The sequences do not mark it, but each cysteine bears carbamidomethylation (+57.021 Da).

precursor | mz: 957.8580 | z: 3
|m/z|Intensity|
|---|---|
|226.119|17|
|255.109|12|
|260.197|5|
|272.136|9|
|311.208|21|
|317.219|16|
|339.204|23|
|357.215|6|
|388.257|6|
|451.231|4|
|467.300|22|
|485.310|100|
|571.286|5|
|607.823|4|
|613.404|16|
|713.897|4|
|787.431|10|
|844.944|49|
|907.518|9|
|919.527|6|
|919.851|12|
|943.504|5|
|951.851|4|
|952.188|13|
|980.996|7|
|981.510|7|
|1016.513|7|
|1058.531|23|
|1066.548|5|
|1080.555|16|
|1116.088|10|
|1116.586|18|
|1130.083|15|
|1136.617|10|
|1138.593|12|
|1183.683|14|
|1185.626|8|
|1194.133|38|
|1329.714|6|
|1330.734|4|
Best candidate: DRLTINMVDRVLFDSGQAQVKPAGLK [99%]
Molecular formula: C125H211N37O38S
Monoisotopic mass: 2870.5436 Da
Explained intensity: 74%
Bonds covered: 15 of 25
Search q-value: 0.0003
Species: Nitrospira moscoviensis
Neutral mass: 2870.552 Da
Residues whose order the peaks leave open: D1-R2, L3-V8, V11-L12, S15-Q17, L25-K26
Peak labels: 226.12 is int. PAG | 255.11 is b2-NH3 | 260.20 is y2 | 272.14 is b2 | 317.22 is y3 | 339.20 is int. PAGL | 388.26 is y4 | 485.31 is y5 | 607.82 is b10++ | 613.40 is y6 | 713.90 is b12++ | 787.43 is b13++ | 844.94 is b14++ | 907.52 is y17++ | 943.50 is b8 | 951.85 is prec-H2O+++ | 952.19 is prec-NH3+++ | 981.00 is b17++ | 1016.51 is b18++ | 1058.53 is b9 | 1080.56 is b19++ | 1130.08 is b20++ | 1183.68 is y12 | 1185.63 is b21-NH3++ | 1194.13 is b21++

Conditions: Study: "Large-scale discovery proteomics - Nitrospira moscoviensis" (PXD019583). Organism: Nitrospira moscoviensis. Conditions of this sample: strain: M-1; genome: NZ_CP011801.1; material: cells; medium: NOB mineral salts medium with nitrite; setting: membrane bioreactor, steady state; extract: membrane protein fraction (DDM solubilised). Protein digestion was performed with trypsin. Acquired on Q Exactive.